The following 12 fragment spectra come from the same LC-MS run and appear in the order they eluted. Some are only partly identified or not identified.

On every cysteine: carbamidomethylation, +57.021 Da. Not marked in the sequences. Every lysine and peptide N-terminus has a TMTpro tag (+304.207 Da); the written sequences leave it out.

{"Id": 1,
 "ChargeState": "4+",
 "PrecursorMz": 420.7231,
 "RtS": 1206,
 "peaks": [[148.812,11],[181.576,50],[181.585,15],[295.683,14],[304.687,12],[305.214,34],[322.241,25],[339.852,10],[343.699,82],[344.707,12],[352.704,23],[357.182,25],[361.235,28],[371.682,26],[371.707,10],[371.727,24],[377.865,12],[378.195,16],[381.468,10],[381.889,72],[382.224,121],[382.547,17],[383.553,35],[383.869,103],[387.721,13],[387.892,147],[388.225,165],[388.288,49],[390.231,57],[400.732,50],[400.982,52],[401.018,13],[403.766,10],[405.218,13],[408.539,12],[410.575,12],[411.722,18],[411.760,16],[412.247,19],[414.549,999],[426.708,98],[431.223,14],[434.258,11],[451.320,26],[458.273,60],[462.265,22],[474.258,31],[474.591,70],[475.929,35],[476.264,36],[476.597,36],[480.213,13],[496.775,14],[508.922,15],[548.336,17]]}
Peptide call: ERS(ph)SDRNK
Estimated confidence: 75%
Other candidates: ERSS(ph)DRNK - 10%
What each peak is (best match):
295.683 → b2++
305.214 → whole tag
361.235 → y3++
431.223 → b5-H3PO4++
434.258 → b1
451.320 → y1
462.265 → y5++
480.213 → b5++
496.775 → y6-H3PO4++
548.336 → y2-NH3

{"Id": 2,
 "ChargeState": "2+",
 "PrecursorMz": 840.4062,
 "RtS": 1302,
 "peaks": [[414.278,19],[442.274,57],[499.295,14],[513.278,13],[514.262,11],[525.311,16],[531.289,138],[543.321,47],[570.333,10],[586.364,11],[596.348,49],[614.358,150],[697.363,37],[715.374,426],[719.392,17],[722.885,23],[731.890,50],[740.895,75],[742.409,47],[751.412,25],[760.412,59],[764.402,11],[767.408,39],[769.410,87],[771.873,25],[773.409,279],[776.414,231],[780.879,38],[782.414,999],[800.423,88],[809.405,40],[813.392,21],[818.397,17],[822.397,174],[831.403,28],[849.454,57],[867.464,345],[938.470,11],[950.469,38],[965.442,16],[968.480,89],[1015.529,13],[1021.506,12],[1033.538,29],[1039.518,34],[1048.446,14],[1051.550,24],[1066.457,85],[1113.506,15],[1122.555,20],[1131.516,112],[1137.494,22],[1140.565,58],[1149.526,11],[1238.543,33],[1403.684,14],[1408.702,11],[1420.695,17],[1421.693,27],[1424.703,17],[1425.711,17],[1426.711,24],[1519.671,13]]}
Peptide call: HTAPSS(ph)PSPGTRT
Estimated confidence: 95%
What each peak is:
414.278 → a1
442.274 → b1
513.278 → y5-H2O
514.262 → y5-NH3
525.311 → b2-H2O
531.289 → y5
543.321 → b2
586.364 → a3
596.348 → b3-H2O
614.358 → b3
697.363 → y7-H2O
715.374 → y7
731.890 → b12-H3PO4++
771.873 → b12-H2O++
780.879 → b12++
831.403 → precursor-H2O++
867.464 → b6-H3PO4
965.442 → b6
968.480 → y10-H3PO4
1039.518 → y11-H3PO4
1048.446 → y10-H2O
1051.550 → b8-H3PO4
1066.457 → y10
1131.516 → b8-H2O
1137.494 → y11
1140.565 → y12-H3PO4
1149.526 → b8
1238.543 → y12

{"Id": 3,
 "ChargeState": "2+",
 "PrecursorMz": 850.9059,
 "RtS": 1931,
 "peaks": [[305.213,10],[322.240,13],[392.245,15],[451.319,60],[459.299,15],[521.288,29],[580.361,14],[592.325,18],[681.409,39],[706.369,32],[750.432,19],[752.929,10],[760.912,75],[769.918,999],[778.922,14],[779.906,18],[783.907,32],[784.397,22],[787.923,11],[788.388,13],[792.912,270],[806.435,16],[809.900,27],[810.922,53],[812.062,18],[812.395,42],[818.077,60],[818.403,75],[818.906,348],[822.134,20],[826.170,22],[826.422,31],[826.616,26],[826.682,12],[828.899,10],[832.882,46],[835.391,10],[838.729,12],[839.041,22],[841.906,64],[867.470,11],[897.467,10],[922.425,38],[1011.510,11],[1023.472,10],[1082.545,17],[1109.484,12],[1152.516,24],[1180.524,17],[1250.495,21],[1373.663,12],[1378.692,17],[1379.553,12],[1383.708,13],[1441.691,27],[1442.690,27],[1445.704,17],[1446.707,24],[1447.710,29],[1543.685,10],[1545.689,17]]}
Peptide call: SEANM(ox)S(ph)TEK
Estimated confidence: 98%
What each peak is:
305.213 → whole tag
392.245 → b1
451.319 → y1
521.288 → b2
580.361 → y2
592.325 → b3
681.409 → y3
706.369 → b4
750.432 → y4-H3PO4
818.906 → precursor-CH4SO++
835.391 → b5-H2O
841.906 → precursor-H2O++
897.467 → y5-H3PO4
922.425 → b6-H3PO4
1011.510 → y6-H3PO4
1023.472 → b7-H3PO4
1082.545 → y7-H3PO4
1109.484 → y6
1152.516 → b8-H3PO4
1180.524 → y7
1250.495 → b8

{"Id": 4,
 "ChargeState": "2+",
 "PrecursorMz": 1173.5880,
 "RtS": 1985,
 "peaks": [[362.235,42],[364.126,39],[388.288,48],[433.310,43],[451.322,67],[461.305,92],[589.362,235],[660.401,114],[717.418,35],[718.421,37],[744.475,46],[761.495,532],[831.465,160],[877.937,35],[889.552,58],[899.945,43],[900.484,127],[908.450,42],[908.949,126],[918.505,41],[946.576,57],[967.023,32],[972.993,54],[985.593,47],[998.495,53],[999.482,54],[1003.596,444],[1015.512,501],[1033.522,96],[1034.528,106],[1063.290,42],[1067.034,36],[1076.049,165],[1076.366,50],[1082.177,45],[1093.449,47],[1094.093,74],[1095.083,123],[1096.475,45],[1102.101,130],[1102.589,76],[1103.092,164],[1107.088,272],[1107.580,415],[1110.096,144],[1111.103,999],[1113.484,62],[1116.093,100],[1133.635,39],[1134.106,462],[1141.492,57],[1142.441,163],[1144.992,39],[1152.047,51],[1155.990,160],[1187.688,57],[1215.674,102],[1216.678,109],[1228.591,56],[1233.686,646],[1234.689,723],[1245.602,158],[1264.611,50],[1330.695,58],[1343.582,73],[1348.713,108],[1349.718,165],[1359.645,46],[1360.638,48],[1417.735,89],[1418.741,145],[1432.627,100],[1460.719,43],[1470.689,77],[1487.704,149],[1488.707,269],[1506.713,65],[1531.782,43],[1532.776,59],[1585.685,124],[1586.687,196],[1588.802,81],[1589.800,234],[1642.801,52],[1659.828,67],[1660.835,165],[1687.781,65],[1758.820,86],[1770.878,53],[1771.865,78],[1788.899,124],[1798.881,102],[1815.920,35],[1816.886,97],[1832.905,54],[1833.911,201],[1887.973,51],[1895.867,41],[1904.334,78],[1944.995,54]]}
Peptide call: GVQAGNS(ph)DTEGGQPGRK
Estimated confidence: 99%
What each peak is:
362.235 → b1
433.310 → a2
451.322 → y1
461.305 → b2
589.362 → b3
660.401 → b4
717.418 → b5
744.475 → y4-NH3
761.495 → y4
831.465 → b6
889.552 → y5
900.484 → b7-H3PO4
946.576 → y6
1003.596 → y7
1015.512 → b8-H3PO4
1113.484 → b8
1215.674 → y9-H2O
1216.678 → y9-H2O 13C
1233.686 → y9
1234.689 → y9 13C
1245.602 → b10-H3PO4
1330.695 → y10-H2O
1343.582 → b10
1348.713 → y10
1349.718 → y10 13C
1359.645 → b12-H3PO4
1360.638 → b12-H3PO4 13C
1417.735 → y11-H3PO4
1418.741 → y11-H3PO4 13C
1487.704 → b13-H3PO4
1531.782 → y12-H3PO4
1532.776 → y12-H3PO4 13C
1585.685 → b13
1586.687 → b13 13C
1588.802 → y13-H3PO4
1659.828 → y14-H3PO4
1895.867 → b16

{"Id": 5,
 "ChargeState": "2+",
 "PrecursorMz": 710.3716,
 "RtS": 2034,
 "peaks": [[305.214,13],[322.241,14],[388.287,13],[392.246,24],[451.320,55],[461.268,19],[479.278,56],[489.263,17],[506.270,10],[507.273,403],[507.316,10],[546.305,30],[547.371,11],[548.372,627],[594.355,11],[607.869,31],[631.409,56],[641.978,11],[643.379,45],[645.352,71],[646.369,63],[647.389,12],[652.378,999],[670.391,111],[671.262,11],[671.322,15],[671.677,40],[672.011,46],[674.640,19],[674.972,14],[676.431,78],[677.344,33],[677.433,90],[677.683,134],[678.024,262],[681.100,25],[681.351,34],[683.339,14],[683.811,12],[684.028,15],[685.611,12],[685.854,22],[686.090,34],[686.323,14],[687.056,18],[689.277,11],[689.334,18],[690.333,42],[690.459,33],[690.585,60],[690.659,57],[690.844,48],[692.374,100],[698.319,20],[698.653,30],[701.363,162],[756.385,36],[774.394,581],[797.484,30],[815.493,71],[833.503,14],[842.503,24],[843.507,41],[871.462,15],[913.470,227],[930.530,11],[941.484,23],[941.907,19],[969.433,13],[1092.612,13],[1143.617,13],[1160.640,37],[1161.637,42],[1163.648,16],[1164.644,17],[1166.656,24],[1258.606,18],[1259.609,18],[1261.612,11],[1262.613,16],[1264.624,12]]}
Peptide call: SDPST(ph)PK
Estimated confidence: 85%
Other candidates: SDPS(ph)TPK - 10%
What each peak is (best match):
305.214 → whole tag
392.246 → b1
451.320 → y1
479.278 → a2
489.263 → b2-H2O
507.273 → b2
548.372 → y2
631.409 → y3-H3PO4
701.363 → precursor-H2O++
774.394 → b5-H3PO4
815.493 → y5-H3PO4
913.470 → y5
969.433 → b6

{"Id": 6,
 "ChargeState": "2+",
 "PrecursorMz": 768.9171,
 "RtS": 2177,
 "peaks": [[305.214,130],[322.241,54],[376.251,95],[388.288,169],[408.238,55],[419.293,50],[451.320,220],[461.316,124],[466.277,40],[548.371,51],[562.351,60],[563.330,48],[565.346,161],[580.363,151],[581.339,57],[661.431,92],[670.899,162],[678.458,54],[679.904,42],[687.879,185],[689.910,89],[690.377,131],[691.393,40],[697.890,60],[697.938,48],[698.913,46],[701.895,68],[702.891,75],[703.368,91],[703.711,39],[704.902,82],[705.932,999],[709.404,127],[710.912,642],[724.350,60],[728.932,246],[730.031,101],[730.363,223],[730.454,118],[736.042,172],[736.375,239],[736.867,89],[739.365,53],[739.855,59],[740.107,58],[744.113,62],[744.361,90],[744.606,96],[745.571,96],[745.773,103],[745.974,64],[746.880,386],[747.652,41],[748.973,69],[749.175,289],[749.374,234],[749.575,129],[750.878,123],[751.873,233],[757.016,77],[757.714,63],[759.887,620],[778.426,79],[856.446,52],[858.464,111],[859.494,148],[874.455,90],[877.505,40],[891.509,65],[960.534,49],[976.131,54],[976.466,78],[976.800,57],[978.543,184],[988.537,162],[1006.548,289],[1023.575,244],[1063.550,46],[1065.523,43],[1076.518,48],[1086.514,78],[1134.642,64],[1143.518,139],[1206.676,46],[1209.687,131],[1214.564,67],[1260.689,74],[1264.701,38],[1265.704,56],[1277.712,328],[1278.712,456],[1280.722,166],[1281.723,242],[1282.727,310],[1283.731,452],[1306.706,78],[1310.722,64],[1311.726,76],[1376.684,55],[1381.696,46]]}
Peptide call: RSLS(ph)EEK
Estimated confidence: 85%
Other candidates: RSIS(ph)EEK - 5%
What each peak is (best match):
305.214 → whole tag
451.320 → y1
461.316 → b1
562.351 → y2-H2O
563.330 → y2-NH3
580.363 → y2
661.431 → b3
691.393 → y3-H2O
709.404 → y3
730.454 → b4-H3PO4
778.426 → y4-H3PO4
859.494 → b5-H3PO4
891.509 → y5-H3PO4
978.543 → y6-H3PO4
988.537 → b6-H3PO4
1076.518 → y6
1086.514 → b6

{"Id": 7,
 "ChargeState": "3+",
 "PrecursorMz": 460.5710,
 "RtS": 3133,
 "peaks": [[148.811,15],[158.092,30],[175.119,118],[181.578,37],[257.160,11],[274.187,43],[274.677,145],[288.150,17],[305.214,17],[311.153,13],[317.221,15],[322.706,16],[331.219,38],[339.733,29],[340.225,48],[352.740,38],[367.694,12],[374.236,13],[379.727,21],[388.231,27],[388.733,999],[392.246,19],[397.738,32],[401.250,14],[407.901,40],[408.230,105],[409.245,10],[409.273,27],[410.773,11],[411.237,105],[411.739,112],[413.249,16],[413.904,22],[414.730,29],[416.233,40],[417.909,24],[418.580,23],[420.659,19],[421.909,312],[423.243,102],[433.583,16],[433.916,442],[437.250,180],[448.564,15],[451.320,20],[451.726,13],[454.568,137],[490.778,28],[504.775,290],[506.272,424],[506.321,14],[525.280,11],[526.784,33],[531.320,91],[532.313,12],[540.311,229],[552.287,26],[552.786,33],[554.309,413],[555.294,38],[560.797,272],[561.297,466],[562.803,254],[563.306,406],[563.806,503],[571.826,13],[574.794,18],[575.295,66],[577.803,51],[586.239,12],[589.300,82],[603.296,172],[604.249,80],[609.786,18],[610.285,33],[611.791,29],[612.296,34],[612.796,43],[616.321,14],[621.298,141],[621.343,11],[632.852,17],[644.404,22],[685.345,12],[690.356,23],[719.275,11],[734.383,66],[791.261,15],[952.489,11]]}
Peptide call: SRLDS(ph)YVR
Estimated confidence: 99%
What each peak is:
158.092 → y1-NH3
175.119 → y1
257.160 → y2-NH3
274.187 → y2
274.677 → b2++
305.214 → whole tag
311.153 → y5-H3PO4++
322.706 → b3-NH3++
331.219 → b3++
367.694 → y6-H3PO4++
379.727 → b4-H2O++
388.733 → b4++
392.246 → b1
423.243 → b5-H3PO4++
437.250 → y3
454.568 → precursor-H2O+++
504.775 → b6-H3PO4++
506.272 → y4-H3PO4
531.320 → b2-NH3
554.309 → b7-H3PO4++
586.239 → y4-H2O
603.296 → b7++
604.249 → y4
621.298 → y5-H3PO4
644.404 → b3-NH3
690.356 → precursor++
719.275 → y5
734.383 → y6-H3PO4

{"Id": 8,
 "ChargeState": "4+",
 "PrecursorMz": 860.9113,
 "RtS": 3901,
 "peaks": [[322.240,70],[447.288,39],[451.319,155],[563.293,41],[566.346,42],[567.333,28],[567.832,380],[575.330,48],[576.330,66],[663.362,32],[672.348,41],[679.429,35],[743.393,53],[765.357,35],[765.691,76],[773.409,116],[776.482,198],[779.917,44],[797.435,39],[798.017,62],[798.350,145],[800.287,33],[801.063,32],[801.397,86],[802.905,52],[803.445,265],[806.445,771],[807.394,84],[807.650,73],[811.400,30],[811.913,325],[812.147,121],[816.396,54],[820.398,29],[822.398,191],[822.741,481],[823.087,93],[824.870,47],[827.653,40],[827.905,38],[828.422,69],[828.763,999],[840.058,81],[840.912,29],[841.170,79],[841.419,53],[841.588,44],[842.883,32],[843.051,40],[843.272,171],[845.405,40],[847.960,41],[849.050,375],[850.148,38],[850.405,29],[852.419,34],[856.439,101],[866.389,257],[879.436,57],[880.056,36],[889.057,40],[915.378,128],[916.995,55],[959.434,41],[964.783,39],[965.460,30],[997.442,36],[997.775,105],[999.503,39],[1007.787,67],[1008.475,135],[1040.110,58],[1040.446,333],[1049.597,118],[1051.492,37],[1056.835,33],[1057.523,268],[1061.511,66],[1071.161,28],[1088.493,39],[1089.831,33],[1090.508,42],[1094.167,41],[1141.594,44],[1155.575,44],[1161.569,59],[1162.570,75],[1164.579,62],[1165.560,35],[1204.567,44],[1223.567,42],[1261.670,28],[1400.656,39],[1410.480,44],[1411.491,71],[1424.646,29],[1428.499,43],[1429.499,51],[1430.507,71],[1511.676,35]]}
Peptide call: AAESSEESQSNSHT(ph)PPRPDCLPLDK
Estimated confidence: 98%
What each peak is:
447.288 → b2
451.319 → y1
563.293 → internal PPRPD
566.346 → y2
576.330 → b3
663.362 → b4
679.429 → y3
776.482 → y4
797.435 → y11-H2O++
798.017 → b19+++
798.350 → b19+++ 13C
806.445 → y11++
824.870 → b13++
847.960 → y12-H3PO4++
866.389 → b14-H3PO4++
879.436 → b6
889.057 → b21+++
915.378 → b14++
997.442 → b24+++
997.775 → b24+++ 13C
1008.475 → b7
1049.597 → y6
1223.567 → b9
1261.670 → y8
1424.646 → b11
1511.676 → b12

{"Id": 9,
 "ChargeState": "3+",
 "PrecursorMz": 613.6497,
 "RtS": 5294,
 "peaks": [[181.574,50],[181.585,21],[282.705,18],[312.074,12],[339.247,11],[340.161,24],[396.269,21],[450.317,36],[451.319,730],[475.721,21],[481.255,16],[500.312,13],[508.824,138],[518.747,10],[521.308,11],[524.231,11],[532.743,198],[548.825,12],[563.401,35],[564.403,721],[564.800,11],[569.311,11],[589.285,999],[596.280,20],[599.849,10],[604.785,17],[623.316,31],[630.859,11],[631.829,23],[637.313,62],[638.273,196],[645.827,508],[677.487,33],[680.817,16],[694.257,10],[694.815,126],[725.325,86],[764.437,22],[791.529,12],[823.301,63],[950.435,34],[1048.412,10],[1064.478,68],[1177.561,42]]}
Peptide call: NYM(ox)S(ph)EHLLK
Estimated confidence: 90%
What each peak is:
282.705 → y2++
339.247 → y3++
451.319 → y1
532.743 → b6-H3PO4++
564.403 → y2
589.285 → b7-H3PO4++
638.273 → b7++
645.827 → b8-H3PO4++
677.487 → y3
694.815 → b8++
1064.478 → b6-H3PO4
1177.561 → b7-H3PO4

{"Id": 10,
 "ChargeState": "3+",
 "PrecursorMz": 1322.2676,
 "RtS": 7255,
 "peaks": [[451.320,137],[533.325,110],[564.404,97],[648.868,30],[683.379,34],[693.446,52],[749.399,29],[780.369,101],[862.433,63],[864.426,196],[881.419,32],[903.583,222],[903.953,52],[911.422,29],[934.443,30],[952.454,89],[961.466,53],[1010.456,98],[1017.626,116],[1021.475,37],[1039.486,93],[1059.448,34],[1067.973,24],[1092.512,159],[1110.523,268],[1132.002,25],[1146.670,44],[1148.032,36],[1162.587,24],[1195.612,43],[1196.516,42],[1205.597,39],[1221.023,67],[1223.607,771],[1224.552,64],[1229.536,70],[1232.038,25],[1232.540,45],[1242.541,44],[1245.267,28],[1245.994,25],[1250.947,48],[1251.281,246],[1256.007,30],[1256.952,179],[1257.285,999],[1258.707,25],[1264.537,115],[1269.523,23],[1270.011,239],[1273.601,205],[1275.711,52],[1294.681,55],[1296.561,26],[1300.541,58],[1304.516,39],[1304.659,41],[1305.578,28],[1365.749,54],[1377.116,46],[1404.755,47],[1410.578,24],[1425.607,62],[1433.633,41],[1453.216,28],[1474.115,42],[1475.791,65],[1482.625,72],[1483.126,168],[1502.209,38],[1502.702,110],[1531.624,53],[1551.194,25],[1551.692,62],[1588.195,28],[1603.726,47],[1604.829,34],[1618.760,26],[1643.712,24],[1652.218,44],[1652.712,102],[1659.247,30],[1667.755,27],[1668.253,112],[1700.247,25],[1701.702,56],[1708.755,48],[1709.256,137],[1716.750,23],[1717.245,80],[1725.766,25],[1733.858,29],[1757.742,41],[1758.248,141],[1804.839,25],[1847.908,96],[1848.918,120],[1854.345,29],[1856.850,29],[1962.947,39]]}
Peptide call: LDSEDKS(ph)GGEDT(ph)DNEEAEEENPLEIK
Estimated confidence: 99%
What each peak is:
451.320 → y1
533.325 → b2
564.404 → y2
648.868 → b6++
683.379 → b7-H3PO4++
693.446 → y3
749.399 → b4
862.433 → b11-H3PO4++
864.426 → b5
903.583 → y5
911.422 → b11++
1010.456 → b13-H3PO4++
1017.626 → y6
1059.448 → b13++
1132.002 → b15-H3PO4++
1146.670 → y7
1196.516 → b16-H3PO4++
1232.038 → b17-H3PO4++
1232.540 → b17-H3PO4++ 13C
1242.541 → y19-H2O++
1275.711 → y8
1296.561 → b18-H3PO4++
1365.749 → b7-H3PO4
1404.755 → y9
1425.607 → b20-H3PO4++
1475.791 → y10
1482.625 → b21-H3PO4++
1483.126 → b21-H3PO4++ 13C
1502.209 → y21-H3PO4++
1502.702 → y21-H3PO4++ 13C
1531.624 → b21++
1551.194 → y21++
1551.692 → y21++ 13C
1604.829 → y11
1652.218 → b24-H3PO4++
1652.712 → b24-H3PO4++ 13C
1667.755 → y24-H3PO4++
1708.755 → b25-H3PO4++
1709.256 → b25-H3PO4++ 13C
1716.750 → y24++
1717.245 → y24++ 13C
1757.742 → b25++
1758.248 → b25++ 13C
1847.908 → y13
1848.918 → y13 13C
1962.947 → y14

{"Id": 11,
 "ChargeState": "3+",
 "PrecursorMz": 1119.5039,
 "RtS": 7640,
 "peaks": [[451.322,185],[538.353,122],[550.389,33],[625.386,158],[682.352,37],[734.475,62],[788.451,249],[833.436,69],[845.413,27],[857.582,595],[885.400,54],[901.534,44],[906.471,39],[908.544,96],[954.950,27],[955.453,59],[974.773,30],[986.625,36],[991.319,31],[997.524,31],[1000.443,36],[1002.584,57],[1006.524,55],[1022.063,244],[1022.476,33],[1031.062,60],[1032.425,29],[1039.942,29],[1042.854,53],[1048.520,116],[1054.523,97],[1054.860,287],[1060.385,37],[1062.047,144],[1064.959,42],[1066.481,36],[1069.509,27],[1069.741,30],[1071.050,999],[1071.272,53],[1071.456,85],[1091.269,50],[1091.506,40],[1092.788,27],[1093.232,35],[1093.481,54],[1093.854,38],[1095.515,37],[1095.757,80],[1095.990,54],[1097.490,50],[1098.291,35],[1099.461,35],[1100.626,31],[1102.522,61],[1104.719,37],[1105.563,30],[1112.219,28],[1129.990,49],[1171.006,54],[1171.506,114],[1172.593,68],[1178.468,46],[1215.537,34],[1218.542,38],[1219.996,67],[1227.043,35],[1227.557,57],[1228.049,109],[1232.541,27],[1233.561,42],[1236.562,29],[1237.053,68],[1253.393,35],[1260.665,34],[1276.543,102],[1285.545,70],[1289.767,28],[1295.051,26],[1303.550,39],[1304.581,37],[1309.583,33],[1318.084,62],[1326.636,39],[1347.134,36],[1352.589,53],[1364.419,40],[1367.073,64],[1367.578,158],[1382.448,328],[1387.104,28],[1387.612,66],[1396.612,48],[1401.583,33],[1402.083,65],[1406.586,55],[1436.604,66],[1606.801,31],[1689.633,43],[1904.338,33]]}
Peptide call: SLLS(ph)HEFQDETDT(ph)EEETLYSSK
Estimated confidence: 35%
Other candidates: SLLS(ph)HEFQDET(ph)DTEEETLYSSK - 30%; S(ph)LLSHEFQDET(ph)DTEEETLYSSK - 10%; S(ph)LLSHEFQDETDT(ph)EEETLYSSK - 10%
What each peak is (best match):
451.322 → y1
538.353 → y2
625.386 → y3
788.451 → y4
901.534 → y5
1002.584 → y6
1071.456 → y15-NH3++
1260.665 → y8
1326.636 → b8
1401.583 → b20-NH3++
1402.083 → b20-NH3++ 13C

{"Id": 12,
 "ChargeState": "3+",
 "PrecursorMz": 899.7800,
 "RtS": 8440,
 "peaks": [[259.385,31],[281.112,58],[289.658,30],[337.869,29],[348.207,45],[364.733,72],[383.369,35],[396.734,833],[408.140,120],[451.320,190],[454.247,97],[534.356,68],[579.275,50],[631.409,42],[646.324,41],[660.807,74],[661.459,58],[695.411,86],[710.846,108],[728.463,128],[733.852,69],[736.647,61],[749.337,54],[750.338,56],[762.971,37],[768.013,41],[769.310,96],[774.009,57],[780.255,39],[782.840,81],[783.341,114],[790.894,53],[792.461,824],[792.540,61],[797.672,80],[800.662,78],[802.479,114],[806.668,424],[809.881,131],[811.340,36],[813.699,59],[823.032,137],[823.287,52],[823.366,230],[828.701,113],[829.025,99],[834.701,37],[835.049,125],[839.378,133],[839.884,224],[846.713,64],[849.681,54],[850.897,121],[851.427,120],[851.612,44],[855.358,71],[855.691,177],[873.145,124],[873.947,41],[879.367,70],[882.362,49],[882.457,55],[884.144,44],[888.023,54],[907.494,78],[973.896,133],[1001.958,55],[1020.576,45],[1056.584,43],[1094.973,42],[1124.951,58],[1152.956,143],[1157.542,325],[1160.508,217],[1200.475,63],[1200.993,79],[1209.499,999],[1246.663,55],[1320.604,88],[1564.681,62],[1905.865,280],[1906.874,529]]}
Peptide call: TLS(ph)EENVYEDILDPPM(ox)K
Estimated confidence: 85%
Other candidates: T(ph)LSEENVYEDILDPPM(ox)K - 15%
What each peak is (best match):
348.207 → y3++
364.733 → y4-CH4SO++
396.734 → y4++
408.140 → internal YED
451.320 → y1
454.247 → y5++
534.356 → y2-CH4SO
631.409 → y3-CH4SO
695.411 → y3
728.463 → y4-CH4SO
792.461 → y4
907.494 → y5
1020.576 → y6
1157.542 → b7
1320.604 → b8
1564.681 → b10
1905.865 → b13
1906.874 → b13 13C

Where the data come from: The biological source of the sample is Mus musculus. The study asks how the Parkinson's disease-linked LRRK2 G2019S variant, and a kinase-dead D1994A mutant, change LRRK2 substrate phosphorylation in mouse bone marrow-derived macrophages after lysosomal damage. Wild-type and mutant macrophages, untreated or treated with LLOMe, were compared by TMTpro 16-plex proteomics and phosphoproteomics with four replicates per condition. Sample conditions: material: bone marrow-derived macrophages. The enzyme used for digestion was trypsin. Data were collected with CID fragmentation on Orbitrap Eclipse.